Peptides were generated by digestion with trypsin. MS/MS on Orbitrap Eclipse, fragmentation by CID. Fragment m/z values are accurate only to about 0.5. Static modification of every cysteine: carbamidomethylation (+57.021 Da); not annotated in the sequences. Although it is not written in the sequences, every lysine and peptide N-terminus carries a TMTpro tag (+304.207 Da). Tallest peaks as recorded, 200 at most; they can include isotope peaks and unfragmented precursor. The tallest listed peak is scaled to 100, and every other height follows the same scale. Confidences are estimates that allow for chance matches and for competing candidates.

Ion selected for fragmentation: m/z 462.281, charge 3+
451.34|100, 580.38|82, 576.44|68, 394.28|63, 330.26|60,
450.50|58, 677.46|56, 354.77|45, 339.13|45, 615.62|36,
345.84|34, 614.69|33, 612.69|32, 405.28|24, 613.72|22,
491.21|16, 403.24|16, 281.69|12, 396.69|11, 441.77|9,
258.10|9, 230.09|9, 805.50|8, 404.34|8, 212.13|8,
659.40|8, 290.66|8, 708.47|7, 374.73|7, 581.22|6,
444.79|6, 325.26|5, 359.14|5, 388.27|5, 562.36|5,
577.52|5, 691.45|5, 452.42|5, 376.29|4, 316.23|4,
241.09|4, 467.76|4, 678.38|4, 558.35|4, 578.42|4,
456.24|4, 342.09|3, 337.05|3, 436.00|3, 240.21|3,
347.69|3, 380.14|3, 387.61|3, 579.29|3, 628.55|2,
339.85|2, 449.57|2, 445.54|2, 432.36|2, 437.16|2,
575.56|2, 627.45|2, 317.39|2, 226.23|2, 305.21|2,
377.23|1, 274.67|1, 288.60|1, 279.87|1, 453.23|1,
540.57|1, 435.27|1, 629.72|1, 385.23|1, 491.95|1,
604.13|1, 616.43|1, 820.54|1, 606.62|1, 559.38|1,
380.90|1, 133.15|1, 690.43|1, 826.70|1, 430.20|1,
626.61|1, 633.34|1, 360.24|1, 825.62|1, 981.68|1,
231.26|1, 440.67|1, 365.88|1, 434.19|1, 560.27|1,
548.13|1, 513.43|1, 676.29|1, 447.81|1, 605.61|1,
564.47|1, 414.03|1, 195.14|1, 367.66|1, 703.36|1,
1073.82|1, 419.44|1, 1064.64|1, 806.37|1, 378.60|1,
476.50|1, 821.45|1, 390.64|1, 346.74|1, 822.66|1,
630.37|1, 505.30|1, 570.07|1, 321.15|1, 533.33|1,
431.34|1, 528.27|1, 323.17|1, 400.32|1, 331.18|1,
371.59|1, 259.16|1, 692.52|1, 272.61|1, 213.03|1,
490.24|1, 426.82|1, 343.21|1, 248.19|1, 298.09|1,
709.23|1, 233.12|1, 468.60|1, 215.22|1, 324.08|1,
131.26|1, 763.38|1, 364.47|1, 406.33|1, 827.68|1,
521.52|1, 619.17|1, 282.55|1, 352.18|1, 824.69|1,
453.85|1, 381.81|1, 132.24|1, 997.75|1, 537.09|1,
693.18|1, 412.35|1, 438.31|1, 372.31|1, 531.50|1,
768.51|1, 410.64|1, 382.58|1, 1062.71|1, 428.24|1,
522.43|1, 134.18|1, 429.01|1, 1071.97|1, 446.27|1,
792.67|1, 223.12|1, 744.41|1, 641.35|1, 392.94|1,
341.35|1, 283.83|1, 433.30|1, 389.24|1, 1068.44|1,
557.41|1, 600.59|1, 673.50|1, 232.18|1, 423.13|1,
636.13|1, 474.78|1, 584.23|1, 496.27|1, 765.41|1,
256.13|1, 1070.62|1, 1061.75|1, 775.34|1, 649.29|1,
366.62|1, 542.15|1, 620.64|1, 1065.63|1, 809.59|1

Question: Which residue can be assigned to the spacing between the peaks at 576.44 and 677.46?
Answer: The peaks are 101.02 apart, matching threonine (T) with residue mass 101.05.

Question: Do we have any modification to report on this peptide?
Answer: Modifications to report: none.

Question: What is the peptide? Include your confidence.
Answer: ASLTQEK
Confidence in the match: 98%
Other contenders: none in contention

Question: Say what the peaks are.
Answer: y1 451.34; y2 580.38; y2++ 290.66; y3 708.47; y3++ 354.77; y4++ 405.28; b1 376.29; b3 576.44; b4 677.46; b4++ 339.13; b5 805.50; b5++ 403.24; b6++ 467.76; y2-H2O 562.36; y3-NH3 691.45; b3-H2O 558.35; b4-H2O 659.40; b4-H2O++ 330.26; b5-H2O++ 394.28; y4-NH3++ or y4-H2O++ 396.69; b1 isotope 377.23; y1 isotope 452.42; b3-H2O isotope 559.38; b3 isotope 577.52; y2 isotope 581.22; b4 isotope 678.38; y3-NH3 isotope 692.52; b5 isotope 806.37